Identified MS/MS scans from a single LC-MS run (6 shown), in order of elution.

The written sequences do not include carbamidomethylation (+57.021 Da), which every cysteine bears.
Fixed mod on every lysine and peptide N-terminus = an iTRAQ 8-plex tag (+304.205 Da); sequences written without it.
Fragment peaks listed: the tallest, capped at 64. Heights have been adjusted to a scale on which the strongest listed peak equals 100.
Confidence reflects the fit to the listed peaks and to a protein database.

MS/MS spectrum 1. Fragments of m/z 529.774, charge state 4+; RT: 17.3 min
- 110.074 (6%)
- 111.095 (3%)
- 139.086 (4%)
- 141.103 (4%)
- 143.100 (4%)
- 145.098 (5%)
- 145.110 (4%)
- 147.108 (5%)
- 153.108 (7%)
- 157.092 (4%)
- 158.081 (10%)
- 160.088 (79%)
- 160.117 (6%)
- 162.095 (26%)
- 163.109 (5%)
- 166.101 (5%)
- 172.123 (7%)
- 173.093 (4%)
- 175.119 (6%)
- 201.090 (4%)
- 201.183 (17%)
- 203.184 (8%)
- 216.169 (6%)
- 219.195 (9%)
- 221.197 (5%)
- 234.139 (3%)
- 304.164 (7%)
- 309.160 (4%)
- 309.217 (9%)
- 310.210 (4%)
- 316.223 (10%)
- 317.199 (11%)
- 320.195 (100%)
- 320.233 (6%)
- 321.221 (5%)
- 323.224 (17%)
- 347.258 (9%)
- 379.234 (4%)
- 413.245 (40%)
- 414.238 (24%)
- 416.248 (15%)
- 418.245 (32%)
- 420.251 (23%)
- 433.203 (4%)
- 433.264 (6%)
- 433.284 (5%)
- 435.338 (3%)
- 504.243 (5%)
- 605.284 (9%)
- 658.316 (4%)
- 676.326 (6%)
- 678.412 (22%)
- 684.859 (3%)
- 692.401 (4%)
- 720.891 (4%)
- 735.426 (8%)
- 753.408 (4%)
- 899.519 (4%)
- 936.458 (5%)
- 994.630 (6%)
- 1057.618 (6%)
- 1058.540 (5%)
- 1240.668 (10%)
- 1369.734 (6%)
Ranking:
1) QKEMDEAATAEER - good
What each peak is: 175.119 [y1], 304.164 [y2], 433.203 [y3], 433.264 [b1], 433.284 [b2^2+], 504.243 [y4], 605.284 [y5], 658.316 [y6-18], 676.326 [y6], 720.891 [b7^2+], 994.630 [b3], 1058.540 [precursor^2+], 1240.668 [b5], 1369.734 [b6]

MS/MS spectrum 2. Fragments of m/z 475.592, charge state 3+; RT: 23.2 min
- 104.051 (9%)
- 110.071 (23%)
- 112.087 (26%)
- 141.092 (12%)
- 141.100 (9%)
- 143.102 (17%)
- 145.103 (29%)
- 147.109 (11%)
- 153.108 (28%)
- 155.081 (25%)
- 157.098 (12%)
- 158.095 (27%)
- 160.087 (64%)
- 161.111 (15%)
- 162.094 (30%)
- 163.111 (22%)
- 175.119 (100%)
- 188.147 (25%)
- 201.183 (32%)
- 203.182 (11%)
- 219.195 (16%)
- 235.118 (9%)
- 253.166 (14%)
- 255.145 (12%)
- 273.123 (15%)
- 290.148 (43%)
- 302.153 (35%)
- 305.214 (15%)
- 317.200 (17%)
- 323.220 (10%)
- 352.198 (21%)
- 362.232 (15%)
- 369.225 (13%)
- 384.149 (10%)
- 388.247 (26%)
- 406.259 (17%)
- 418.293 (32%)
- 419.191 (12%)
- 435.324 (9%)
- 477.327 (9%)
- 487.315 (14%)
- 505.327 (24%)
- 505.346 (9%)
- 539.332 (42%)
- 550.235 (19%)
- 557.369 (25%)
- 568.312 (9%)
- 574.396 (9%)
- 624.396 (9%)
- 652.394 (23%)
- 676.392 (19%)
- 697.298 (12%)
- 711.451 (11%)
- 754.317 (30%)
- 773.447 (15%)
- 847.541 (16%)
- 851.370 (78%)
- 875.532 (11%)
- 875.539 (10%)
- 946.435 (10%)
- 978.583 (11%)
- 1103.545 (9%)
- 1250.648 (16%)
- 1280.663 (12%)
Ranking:
1) LRPGFMEDR - firm
What each peak is: 104.051 [M immonium], 112.087 [R-17 immonium], 158.095 [y1-17], 175.119 [y1], 273.123 [y2-17], 290.148 [y2], 305.214 [tag ion], 418.293 [b1], 419.191 [y3], 550.235 [y4], 557.369 [b2-17], 568.312 [b7^2+], 574.396 [b2], 697.298 [y5], 711.451 [b4-17], 754.317 [y6], 847.541 [a5], 851.370 [y7], 875.539 [b5], 1250.648 [b8]

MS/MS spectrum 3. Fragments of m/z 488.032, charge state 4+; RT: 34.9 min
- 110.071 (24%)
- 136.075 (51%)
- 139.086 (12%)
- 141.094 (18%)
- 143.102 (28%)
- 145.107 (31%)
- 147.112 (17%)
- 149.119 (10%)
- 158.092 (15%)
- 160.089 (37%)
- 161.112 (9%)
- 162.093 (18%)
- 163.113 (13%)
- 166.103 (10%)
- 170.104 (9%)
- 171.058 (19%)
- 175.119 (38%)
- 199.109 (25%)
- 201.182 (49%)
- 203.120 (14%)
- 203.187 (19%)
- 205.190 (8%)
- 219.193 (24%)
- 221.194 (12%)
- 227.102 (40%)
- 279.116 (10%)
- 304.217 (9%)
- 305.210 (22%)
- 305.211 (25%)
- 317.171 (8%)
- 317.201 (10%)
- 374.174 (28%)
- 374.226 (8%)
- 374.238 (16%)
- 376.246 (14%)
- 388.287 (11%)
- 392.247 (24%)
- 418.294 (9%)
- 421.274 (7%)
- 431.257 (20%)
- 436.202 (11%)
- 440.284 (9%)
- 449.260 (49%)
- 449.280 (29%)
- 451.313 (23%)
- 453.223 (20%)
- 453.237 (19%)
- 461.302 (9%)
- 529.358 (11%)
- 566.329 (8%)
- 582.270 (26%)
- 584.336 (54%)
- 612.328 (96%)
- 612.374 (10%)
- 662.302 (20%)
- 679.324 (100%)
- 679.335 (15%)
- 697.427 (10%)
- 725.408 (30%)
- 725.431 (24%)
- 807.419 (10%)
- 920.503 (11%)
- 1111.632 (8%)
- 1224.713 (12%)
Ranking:
1) SGYLLKPEFMR - firm
What each peak is: 136.075 [Y immonium], 158.092 [y1-17], 175.119 [y1], 199.109 [internal PE-28], 227.102 [internal PE], 279.116 [internal FM], 305.211 [tag ion], 374.174 [internal PEF], 392.247 [b1], 421.274 [a2], 431.257 [b2-18], 436.202 [y3-17], 449.260 [b2], 453.223 [y3], 582.270 [y4], 584.336 [a3], 612.328 [b3], 662.302 [y5-17], 679.324 [y5], 725.408 [b4], 1111.632 [y6], 1224.713 [y7]

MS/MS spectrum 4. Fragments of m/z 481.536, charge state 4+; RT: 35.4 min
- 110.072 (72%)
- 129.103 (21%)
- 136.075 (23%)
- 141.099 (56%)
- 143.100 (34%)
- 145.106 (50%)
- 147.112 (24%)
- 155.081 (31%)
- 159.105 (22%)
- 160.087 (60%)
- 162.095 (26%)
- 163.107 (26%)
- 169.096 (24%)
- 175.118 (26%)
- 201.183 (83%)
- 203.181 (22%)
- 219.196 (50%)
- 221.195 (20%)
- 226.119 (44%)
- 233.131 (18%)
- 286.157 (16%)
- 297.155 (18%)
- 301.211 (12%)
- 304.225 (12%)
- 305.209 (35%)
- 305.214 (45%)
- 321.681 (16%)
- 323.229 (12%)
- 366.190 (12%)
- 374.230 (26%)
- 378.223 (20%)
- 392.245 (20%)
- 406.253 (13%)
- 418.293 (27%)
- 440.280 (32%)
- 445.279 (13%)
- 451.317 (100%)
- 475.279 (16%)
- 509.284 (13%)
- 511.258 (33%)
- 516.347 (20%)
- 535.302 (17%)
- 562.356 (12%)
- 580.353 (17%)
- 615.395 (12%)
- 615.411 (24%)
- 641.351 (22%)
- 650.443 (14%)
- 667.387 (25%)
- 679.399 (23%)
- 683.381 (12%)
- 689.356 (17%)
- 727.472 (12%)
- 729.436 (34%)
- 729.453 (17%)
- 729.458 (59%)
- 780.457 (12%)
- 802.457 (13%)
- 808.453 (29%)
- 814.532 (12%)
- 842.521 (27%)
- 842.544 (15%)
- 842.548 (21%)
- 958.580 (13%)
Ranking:
1) LFNEHIEALTK - good
What each peak is: 110.072 [H immonium], 305.214 [tag ion], 418.293 [b1], 451.317 [y1], 679.399 [b3], 780.457 [a4], 808.453 [b4]

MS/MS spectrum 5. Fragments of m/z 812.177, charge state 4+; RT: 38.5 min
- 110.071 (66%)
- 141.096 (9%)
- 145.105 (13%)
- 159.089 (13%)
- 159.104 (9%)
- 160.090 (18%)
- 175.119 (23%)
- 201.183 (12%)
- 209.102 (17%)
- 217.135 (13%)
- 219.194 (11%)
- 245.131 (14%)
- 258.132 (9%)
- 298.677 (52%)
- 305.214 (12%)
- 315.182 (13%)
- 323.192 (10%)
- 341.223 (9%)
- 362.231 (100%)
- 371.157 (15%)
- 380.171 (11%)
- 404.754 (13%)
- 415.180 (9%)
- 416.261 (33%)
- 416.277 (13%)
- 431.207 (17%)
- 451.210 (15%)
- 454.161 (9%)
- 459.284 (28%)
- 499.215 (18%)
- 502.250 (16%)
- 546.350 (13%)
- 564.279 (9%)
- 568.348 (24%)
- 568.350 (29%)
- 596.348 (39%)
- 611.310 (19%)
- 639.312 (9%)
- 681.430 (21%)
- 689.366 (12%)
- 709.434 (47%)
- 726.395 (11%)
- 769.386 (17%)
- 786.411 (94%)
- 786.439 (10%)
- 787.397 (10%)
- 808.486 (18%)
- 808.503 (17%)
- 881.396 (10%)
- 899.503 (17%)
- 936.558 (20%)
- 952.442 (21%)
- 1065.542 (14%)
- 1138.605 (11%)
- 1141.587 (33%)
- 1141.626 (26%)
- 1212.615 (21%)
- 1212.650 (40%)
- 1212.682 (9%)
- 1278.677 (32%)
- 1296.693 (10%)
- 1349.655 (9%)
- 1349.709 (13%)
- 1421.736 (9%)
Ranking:
1) GPHLVQSDGTVPFWAHAGNAIPSADQIR - firm
What each peak is: 110.071 [H immonium], 175.119 [y1], 209.102 [internal AH], 217.135 [internal PF-28], 245.131 [internal PF], 298.677 [b3^2+], 305.214 [tag ion], 362.231 [b1], 371.157 [internal PSAD], 380.171 [internal HAGN], 404.754 [b5^2+], 416.261 [y3], 431.207 [internal PFW], 459.284 [b2], 499.215 [internal PSADQ], 502.250 [internal PFWA], 568.350 [a3], 596.348 [b3], 689.366 [y6], 709.434 [b4], 769.386 [y7-17], 786.411 [y7], 808.503 [b5], 899.503 [y8], 936.558 [b6], 1138.605 [b8], 1141.587 [y11], 1212.650 [y12], 1278.677 [b10-18], 1296.693 [b10], 1349.709 [y13]

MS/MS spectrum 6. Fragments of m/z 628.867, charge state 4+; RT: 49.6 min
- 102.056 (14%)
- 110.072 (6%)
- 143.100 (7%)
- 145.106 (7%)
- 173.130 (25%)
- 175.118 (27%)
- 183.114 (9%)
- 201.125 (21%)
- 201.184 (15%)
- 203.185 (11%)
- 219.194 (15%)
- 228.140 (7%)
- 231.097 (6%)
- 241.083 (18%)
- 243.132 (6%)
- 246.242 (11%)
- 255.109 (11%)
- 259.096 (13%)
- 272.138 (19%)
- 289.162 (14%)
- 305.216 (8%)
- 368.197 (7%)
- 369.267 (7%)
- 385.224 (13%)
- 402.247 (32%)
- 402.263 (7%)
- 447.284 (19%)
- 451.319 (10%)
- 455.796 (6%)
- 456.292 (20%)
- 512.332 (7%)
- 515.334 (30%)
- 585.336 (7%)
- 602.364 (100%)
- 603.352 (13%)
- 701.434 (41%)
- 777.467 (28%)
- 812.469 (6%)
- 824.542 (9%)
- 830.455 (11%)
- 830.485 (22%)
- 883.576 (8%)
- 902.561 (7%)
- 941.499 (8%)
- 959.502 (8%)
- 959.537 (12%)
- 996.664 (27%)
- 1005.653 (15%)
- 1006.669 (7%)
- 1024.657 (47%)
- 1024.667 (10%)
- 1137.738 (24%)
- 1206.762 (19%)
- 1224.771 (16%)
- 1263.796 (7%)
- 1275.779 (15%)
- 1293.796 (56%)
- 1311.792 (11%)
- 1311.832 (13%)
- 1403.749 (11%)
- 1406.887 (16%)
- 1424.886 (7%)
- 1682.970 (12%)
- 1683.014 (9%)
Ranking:
1) KSSLISSLEEEVSILNR - firm
What each peak is: 102.056 [E immonium], 173.130 [internal SL-28], 175.118 [y1], 183.114 [internal SL-18], 201.125 [internal SL], 243.132 [internal LE], 272.138 [y2-17], 289.162 [y2], 369.267 [b1^2+], 385.224 [y3-17], 402.247 [y3], 447.284 [b3-18^2+], 456.292 [b3^2+], 515.334 [y4], 585.336 [y5-17], 602.364 [y5], 701.434 [y6], 777.467 [b9^2+], 812.469 [y7-18], 824.542 [b2], 830.485 [y7], 883.576 [a3], 941.499 [y8-18], 959.502 [y8], 996.664 [a4], 1006.669 [b4-18], 1024.657 [b4], 1137.738 [b5], 1206.762 [b6-18], 1224.771 [b6], 1293.796 [b7-18], 1311.792 [b7], 1406.887 [b8-18], 1424.886 [b8], 1682.970 [b10]

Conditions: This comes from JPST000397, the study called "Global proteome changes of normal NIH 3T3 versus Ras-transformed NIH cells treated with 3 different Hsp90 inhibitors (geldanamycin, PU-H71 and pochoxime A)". Organism: Mus musculus. An isogenic pair of normal and Ras-transformed NIH-3T3 mouse fibroblasts was used to test how three chemically different Hsp90 inhibitors (geldanamycin, PU-H71, pochoxime A) change the proteome, and whether transformed cells are more sensitive. Cells were treated at IC25 doses or with DMSO for 24 h, and the eight conditions were multiplexed with iTRAQ 8-plex in three biological experiments, each fractionated before LC-MS/MS. Conditions of this sample: material: cultured fibroblast cells; time: 24 h treatment; medium: DMEM with 10% fetal bovine serum; mixed in run: normal NIH-3T3 and Ras-transformed NIH-3T3 cells treated with vehicle (DMSO), geldanamycin, PU-H71 or pochoxime A. Protease: trypsin. The peptides were measured on TripleTOF 5600.